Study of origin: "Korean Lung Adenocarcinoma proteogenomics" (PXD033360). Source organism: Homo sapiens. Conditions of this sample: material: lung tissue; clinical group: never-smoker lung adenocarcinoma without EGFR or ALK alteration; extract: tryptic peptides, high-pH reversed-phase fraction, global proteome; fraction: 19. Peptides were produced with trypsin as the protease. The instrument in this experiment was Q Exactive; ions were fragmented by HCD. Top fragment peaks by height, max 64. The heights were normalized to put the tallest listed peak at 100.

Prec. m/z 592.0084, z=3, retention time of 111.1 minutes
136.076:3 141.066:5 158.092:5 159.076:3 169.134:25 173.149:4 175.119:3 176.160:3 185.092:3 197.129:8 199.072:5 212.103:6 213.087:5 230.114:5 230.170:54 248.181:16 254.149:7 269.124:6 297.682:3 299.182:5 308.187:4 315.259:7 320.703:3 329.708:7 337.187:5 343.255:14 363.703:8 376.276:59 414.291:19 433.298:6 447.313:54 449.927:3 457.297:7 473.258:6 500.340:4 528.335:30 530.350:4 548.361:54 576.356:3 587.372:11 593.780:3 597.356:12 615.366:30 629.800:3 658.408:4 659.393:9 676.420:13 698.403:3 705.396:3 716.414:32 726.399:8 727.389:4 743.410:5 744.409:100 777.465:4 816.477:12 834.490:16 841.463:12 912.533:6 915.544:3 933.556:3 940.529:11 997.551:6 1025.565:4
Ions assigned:
mz,ion
376.276,y1
447.313,y2
548.361,y3
676.420,y4
777.465,y5
834.490,y6
933.556,y7
343.255,b1
414.291,b2
528.335,b3
615.366,b4
744.409,b5
841.463,b6
940.529,b7
997.551,b8
530.350,y3-H2O
658.408,y4-H2O
659.393,y4-NH3
329.708,y4-H2O²⁺
816.477,y6-H2O
915.544,y7-H2O
597.356,b4-H2O
726.399,b5-H2O
727.389,b5-NH3
315.259,a1
500.340,a3
587.372,a4
716.414,a5
912.533,a7
141.066,internal GT-H2O
159.076,internal GT
169.134,internal PV-CO
197.129,internal PV
212.103,internal TQ-H2O
230.114,internal TQ
254.149,internal PVG
230.170,intact tag
Top candidate: (+229.16)-LANSEPVGTQTAK(+229.16)
How sure: secure
Monoisotopic mass: 1773.0038 Da
Precursor mass error: -0.2 ppm
Matched intensity: 84%
Cleavages seen: 12 of 12
Protein: Microtubule-actin cross-linking factor 1, isoforms 6/7 (MACF1, O94854)
Location: 1603-1615
Observed mass: 1773.003 Da
Order taken from the database: none